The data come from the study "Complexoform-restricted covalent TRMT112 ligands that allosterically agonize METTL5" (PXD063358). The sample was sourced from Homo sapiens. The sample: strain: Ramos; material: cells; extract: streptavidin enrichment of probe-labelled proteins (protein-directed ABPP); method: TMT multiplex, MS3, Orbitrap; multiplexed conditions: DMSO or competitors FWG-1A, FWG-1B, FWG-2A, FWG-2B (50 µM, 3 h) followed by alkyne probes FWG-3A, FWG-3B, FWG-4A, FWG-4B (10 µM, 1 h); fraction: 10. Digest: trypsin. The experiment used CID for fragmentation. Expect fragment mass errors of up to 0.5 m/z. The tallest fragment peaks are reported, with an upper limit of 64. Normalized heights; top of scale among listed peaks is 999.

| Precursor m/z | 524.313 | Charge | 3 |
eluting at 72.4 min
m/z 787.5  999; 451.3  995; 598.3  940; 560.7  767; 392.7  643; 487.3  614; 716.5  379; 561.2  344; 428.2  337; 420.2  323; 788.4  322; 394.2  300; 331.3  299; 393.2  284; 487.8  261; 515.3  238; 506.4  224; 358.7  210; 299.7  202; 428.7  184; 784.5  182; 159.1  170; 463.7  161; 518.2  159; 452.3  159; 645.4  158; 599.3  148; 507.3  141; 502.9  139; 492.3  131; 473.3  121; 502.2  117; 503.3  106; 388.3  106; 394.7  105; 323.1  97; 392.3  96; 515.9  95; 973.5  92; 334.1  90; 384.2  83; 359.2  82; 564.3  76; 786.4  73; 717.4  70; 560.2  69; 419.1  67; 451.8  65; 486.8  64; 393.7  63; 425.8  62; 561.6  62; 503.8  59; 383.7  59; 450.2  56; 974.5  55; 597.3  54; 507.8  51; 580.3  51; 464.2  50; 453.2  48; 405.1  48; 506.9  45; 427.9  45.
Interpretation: (tmtpro)-QVLAAWM(ox)K(tmtpro), probability 99%
Modified residues: a TMTpro tag on the N-terminus, oxidation on M7 and a TMTpro tag on K8
Molecular formula: C60[13C]14H121N13[15N]4O17S
Cleavages seen: 5 of 7
Stretches of unproven order: Q1-L3
Assignments:
m/z 787.5  999 b5; 451.3  995 y1; 598.3  940 y2; 560.7  767 b7^2+; 392.7  643 y3^2+; 487.3  614 b6^2+; 716.5  379 b4; 561.2  344 ?; 428.2  337 y4^2+; 420.2  323 ?; 788.4  322 b5 isotope; 394.2  300 b5^2+; 331.3  299 ?; 393.2  284 ?; 487.8  261 ?; 515.3  238 b2-NH3; 506.4  224 ?; 358.7  210 b4^2+; 299.7  202 y2^2+; 428.7  184 ?; 784.5  182 y3; 159.1  170 imm(W); 463.7  161 y5^2+; 518.2  159 ?; 452.3  159 ?; 645.4  158 b3; 599.3  148 y2 isotope; 507.3  141 ?; 502.9  139 ?; 492.3  131 ?; 473.3  121 ?; 502.2  117 ?; 503.3  106 ?; 388.3  106 ?; 394.7  105 ?; 323.1  97 ?; 392.3  96 ?; 515.9  95 ?; 973.5  92 b6; 334.1  90 ?; 384.2  83 ?; 359.2  82 ?; 564.3  76 ?; 786.4  73 ?; 717.4  70 b4 isotope; 560.2  69 ?; 419.1  67 ?; 451.8  65 ?; 486.8  64 ?; 393.7  63 ?; 425.8  62 ?; 561.6  62 ?; 503.8  59 ?; 383.7  59 ?; 450.2  56 ?; 974.5  55 b6 isotope; 597.3  54 ?; 507.8  51 ?; 580.3  51 y2-H2O; 464.2  50 ?; 453.2  48 ?; 405.1  48 ?; 506.9  45 ?; 427.9  45 ?.